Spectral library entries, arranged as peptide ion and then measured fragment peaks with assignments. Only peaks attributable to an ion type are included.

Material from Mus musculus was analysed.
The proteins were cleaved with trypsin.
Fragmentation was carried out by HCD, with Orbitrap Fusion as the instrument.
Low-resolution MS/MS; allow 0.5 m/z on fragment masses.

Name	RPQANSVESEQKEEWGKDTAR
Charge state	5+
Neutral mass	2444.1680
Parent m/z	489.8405
m/z, rel_int [%], Ion
129.1, 100.0, a_1
159.0, 60.1, Imm-W
175.2, 45.8, y_1
226.1, 18.2, a_2
254.2, 72.8, b_2
347.2, 25.6, y_3
382.2, 39.0, b_3
453.2, 42.8, b_4
462.1, 45.3, y_4
565.1, 36.5, y_14^3+
573.3, 44.4, y_5-NH3
610.6, 28.1, y_10^2+
647.5, 38.9, y_6
833.5, 12.0, y_7
962.5, 14.8, y_8
963.5, 5.1, y_8 M+1
1100.6, 4.1, b_19^2+
ID confidence: very strong, 99%

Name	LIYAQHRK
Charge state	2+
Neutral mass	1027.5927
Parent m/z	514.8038
m/z, rel_int [%], Ion
136.2, 9.8, Imm-Y
147.2, 3.2, y_1
199.3, 69.6, a_2
227.3, 29.5, b_2
303.3, 5.3, y_2
320.4, 6.1, y_5^2+
390.4, 6.4, b_3
402.0, 100.0, y_6^2+
440.4, 12.5, y_3
458.5, 30.4, y_7^2+
505.9, 9.0, precursor-H2O^2+
506.7, 29.0, precursor-NH3^2+
568.3, 15.9, y_4
569.3, 4.1, y_4 M+1
639.4, 30.1, y_5
640.4, 8.1, y_5 M+1
785.4, 5.8, y_6-NH3
786.4, 2.0, y_6-NH3 M+1
802.4, 87.2, y_6
803.4, 39.2, y_6 M+1
882.5, 2.2, b_7
ID confidence: very strong, 99%

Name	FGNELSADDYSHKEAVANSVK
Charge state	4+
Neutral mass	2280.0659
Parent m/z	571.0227
m/z, rel_int [%], Ion
120.2, 9.1, Imm-F
129.1, 21.3, y_1-H2O
136.0, 100.0, Imm-Y
147.1, 18.9, y_1
187.2, 12.8, b_2-H2O
301.2, 8.4, b_3-H2O
448.2, 9.5, b_4
475.4, 10.2, b_9^2+
518.3, 10.4, y_5
670.5, 20.0, y_7-H2O
782.0, 26.8, y_14^2+
817.6, 25.8, y_8 or y_15^2+
834.2, 14.5, b_8
861.0, 26.2, y_16^2+
917.4, 5.8, y_17^2+
945.7, 7.4, y_9
1082.7, 1.3, y_10
1151.6, 3.0, y_11-H2O
1169.6, 1.1, y_11
ID confidence: very strong, 99%

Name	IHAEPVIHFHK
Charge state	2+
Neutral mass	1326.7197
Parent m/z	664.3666
m/z, rel_int [%], Ion
129.1, 28.1, y_1-H2O
147.1, 13.3, y_1
223.1, 13.3, a_2
251.1, 100.0, b_2
284.2, 16.6, y_2
322.2, 39.3, b_3
431.3, 10.2, y_3
451.2, 40.5, b_4
452.2, 7.3, b_4 M+1
568.4, 13.4, y_4
607.7, 52.3, y_10^2+
655.5, 50.6, precursor-H2O^2+
877.5, 54.7, y_7
878.4, 29.0, y_7 M+1
1006.5, 18.4, y_8
1044.5, 10.0, b_9
1077.6, 99.4, y_9
1078.6, 70.2, y_9 M+1
1181.6, 6.1, b_10
ID confidence: very strong, 99%